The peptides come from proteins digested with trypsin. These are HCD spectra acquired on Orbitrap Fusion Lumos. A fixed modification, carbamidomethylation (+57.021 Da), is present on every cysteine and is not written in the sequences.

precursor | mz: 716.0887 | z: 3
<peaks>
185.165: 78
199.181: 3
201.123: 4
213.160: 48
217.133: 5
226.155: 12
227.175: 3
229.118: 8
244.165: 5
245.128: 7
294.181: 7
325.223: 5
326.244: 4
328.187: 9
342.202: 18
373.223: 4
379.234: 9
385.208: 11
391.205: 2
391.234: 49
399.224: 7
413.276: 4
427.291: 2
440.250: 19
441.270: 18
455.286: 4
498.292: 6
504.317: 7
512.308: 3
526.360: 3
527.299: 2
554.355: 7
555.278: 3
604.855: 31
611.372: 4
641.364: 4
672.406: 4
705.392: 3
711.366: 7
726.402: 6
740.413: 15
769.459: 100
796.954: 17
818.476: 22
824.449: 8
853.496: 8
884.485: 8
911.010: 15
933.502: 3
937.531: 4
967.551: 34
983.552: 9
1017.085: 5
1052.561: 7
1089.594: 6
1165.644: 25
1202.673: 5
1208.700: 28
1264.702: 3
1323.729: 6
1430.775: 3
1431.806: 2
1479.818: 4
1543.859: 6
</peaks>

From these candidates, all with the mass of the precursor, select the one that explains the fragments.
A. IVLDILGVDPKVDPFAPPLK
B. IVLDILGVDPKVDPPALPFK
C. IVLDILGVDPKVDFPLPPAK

IVLDILGVDPKVDPPALPFK, candidate B. Matching the b and y ions to the spectrum gives 18 for A, 21 for B and 17 for C.

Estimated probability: 0.99
Assignments: 185.165 = a2 | 199.181 = int(IL-CO) | 201.123 = int(LD-CO) | 213.160 = b2 | 217.133 = int(PF-CO) | 226.155 = int(PK) | 227.175 = int(IL) | 229.118 = int(LD) | 245.128 = int(PF) | 294.181 = y2 | 325.223 = int(PKV) | 326.244 = b3 | 328.187 = int(VLD) | 342.202 = int(LDI) | 373.223 = y3-H2O | 379.234 = int(PPAL) | 385.208 = int(LGVD) | 391.234 = y3 | 399.224 = int(DILG) | 413.276 = a4 | 440.250 = int(VDPK) | 441.270 = b4 | 455.286 = int(LDIL) | 504.317 = y4 | 526.360 = a5 | 554.355 = b5 | 604.855 = y11²⁺ | 672.406 = y6 | 740.413 = y14²⁺ | 769.459 = y7 | 796.954 = y15²⁺ | 853.496 = y16²⁺ | 884.485 = y8 | 911.010 = y17²⁺ | 967.551 = y18²⁺ | 983.552 = y9 | 1017.085 = y19²⁺ | 1208.700 = y11 | 1323.729 = y12 | 1479.818 = y14